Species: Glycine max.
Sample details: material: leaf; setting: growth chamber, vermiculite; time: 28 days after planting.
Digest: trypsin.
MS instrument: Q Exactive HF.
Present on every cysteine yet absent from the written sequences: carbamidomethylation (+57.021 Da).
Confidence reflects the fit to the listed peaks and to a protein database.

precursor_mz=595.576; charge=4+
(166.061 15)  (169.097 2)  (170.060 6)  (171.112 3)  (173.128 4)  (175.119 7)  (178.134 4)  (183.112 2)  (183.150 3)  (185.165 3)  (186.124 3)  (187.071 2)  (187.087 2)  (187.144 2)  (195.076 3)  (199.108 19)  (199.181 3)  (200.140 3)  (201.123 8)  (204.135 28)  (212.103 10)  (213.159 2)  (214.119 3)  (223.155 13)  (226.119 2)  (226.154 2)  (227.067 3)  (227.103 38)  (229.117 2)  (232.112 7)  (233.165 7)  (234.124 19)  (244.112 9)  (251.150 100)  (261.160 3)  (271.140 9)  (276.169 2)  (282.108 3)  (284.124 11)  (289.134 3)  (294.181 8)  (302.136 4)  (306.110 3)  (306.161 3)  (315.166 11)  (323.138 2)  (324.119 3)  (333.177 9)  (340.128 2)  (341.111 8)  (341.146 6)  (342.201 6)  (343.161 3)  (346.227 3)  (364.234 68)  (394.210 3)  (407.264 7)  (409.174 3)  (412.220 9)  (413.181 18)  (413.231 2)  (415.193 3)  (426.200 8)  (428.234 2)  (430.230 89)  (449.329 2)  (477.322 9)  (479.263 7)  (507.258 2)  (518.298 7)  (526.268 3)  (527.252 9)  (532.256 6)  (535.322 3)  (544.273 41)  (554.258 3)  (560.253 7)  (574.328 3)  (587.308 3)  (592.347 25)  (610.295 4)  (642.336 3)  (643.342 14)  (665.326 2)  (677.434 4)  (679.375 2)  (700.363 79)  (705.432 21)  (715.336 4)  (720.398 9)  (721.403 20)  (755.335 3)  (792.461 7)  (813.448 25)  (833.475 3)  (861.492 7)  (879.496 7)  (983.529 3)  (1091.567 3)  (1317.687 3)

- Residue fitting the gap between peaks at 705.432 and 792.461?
  The interval measures 87.029 and matches serine (S), residue mass 87.032.

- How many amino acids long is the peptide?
  21 residues.

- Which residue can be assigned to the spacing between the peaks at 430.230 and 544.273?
  The two peaks differ by 114.043; this matches asparagine (N), residue mass 114.043.

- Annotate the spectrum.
  y2 at 204.135 | y3 at 333.177 | y4 at 430.230 | y5 at 544.273 | y6 at 643.342 | y7 at 700.363 | y8 at 813.448 | b2 at 251.150 | b3 at 364.234 | b4 at 477.322 | b5 at 592.347 | b6 at 705.432 | b7 at 792.461 | b8 at 879.496 | y2-H2O at 186.124 | y3-H2O at 315.166 | y4-H2O at 412.220 | y5-H2O at 526.268 | y5-NH3 at 527.252 | b3-H2O at 346.227 | b8-H2O at 861.492 | a2 at 223.155 | a6 at 677.434 | internal-LG at 171.112 | internal-LS-CO at 173.128 | internal-LS-H2O at 183.112 | internal-EG at 187.071 | internal-PE-CO at 199.108 | internal-LS at 201.123 | internal-NP at 212.103 | internal-VN at 214.119 | internal-KP at 226.154 | internal-PE at 227.103 | internal-ID at 229.117 | internal-FL-CO at 233.165 | internal-FL at 261.160 | internal-GVN at 271.140 | internal-PEG at 284.124 | internal-NPE at 341.146 | internal-LID at 342.201 | internal-PEW at 413.181 | internal-HLID at 479.263 | internal-PEWF at 560.253

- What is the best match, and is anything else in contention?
  LHLIDLSSKPEWFLGVNPEGK
Chance of being right: 0.99

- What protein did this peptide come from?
  Dehydroascorbate reductase (C6TFB8), residues 39 to 59 (not unique: other genes encoding it, 1).

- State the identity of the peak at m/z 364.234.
  The signal at m/z 364.234 corresponds to b3, namely the first 3 residues (LHL), charge 1+.